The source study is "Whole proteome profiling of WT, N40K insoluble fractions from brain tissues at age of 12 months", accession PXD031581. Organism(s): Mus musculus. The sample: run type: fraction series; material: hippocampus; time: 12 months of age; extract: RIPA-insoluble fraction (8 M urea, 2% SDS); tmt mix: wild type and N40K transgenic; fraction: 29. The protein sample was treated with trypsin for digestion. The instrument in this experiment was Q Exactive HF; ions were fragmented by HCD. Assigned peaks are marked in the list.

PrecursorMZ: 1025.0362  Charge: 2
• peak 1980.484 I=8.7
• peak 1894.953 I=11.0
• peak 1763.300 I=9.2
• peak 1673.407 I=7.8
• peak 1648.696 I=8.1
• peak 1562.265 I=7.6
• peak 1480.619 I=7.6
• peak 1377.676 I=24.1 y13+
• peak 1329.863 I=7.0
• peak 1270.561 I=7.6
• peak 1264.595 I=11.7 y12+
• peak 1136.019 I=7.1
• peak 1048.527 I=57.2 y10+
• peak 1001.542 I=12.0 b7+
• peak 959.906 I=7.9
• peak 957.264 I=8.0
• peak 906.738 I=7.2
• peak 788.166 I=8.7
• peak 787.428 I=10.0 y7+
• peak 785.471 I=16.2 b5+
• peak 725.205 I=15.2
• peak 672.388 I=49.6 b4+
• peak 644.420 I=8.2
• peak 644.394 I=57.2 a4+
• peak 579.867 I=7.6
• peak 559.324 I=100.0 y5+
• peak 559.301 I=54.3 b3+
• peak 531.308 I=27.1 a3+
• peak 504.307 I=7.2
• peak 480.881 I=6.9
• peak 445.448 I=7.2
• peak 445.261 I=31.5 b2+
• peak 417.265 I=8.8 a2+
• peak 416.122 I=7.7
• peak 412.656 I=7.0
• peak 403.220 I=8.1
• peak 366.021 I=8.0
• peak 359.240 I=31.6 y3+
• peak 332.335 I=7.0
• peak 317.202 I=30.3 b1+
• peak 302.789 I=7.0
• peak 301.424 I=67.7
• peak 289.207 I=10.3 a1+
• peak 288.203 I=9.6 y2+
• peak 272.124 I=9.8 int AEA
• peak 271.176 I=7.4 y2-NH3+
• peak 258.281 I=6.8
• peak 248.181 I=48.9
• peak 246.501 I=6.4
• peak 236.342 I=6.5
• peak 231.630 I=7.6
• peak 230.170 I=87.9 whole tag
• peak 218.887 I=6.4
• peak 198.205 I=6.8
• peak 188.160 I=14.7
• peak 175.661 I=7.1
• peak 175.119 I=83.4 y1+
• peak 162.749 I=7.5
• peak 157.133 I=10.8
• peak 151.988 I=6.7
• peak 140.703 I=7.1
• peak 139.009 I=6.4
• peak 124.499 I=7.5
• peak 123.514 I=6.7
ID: [TMT6plex]-SQNIITDSSSLN[Deamidated]AEAIR (confidence 98%)
PTMs: a TMT 6/10/11-plex tag on the N-terminus and deamidation on N12
Molecular formula: C82[13C]4H146N23[15N]O33
Calculated mass: 2048.0589 Da
Precursor error: -0.5 ppm
Bonds covered: 11 of 16
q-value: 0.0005
Organism: Mus musculus
Residues whose order the peaks leave open: T6-D7, L11-N12, A13-E14